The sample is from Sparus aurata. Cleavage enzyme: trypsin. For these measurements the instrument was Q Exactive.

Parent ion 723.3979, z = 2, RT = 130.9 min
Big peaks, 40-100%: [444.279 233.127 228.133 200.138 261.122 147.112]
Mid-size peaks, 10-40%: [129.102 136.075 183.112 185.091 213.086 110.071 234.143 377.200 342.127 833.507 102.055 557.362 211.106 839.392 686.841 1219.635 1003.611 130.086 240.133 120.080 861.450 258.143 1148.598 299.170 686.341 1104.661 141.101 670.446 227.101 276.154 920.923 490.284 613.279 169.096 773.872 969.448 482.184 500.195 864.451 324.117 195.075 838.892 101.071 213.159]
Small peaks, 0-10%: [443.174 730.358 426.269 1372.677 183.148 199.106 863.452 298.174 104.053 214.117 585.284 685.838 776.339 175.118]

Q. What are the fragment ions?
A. 102.055 (immonium E); 129.102 (y1-H2O); 130.086 (y1-NH3); 136.075 (immonium Y); 147.112 (y1); 185.091 (a2); 195.075 (b2-H2O); 213.086 (b2); 234.143 (y2); 298.174 (int. PLS); 324.117 (b3-H2O); 342.127 (b3); 426.269 (y4-H2O); 443.174 (b4); 444.279 (y4); 482.184 (b5-H2O); 500.195 (b5); 557.362 (y5); 585.284 (a6); 613.279 (b6); 670.446 (y6); 776.339 (b7); 833.507 (y7); 1003.611 (y9); 1104.661 (y10)

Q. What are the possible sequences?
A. DPETGLYILPLSK
Est. probability: 0.99

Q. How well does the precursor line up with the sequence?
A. That is an error of -0.1 ppm, since the calculated m/z is 723.3979.

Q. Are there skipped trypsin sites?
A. None present.